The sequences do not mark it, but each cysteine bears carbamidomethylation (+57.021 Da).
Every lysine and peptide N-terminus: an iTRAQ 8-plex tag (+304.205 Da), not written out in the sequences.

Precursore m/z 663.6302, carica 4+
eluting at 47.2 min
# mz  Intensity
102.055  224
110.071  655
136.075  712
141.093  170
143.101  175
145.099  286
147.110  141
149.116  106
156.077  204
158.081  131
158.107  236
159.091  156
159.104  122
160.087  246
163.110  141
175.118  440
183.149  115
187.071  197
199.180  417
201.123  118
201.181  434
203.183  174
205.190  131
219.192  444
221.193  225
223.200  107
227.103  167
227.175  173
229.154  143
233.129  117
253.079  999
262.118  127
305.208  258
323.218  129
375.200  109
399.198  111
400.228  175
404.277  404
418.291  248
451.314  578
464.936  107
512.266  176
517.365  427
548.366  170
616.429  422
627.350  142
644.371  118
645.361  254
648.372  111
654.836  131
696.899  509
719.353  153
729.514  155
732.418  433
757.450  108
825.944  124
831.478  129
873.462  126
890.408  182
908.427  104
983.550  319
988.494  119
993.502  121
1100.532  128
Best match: VLVISGEGEAPYMRPPLSK (90%)
Mods: only the fixed ones | Formula: C106[13C]14H199N29[15N]2O33S | Precursor mass error: -2.3 ppm | Matched intensity: 27% | Cleavages seen: 8 of 18 | Observed mass: 2650.492 Da | Order taken from the database: S5-E9, Y12-S18
Peak identities: 102.055 imm. E, 136.075 imm. Y, 404.277 b1, 451.314 y1, 464.936 y9+++, 517.365 b2, 616.429 b3, 648.372 y8++, 696.899 y9++, 729.514 b4, 732.418 y10++

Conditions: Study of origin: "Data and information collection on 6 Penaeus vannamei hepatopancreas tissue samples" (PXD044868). Organism of origin: Penaeus vannamei. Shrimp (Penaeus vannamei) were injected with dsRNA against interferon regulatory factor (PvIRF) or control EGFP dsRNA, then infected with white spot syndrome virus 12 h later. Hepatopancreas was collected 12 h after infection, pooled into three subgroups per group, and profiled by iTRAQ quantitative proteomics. Experimental condition: material: hepatopancreas; treatment: white spot syndrome virus infection; time: 12 h post infection. The digest was prepared with trypsin. Data were collected on Q Exactive HF.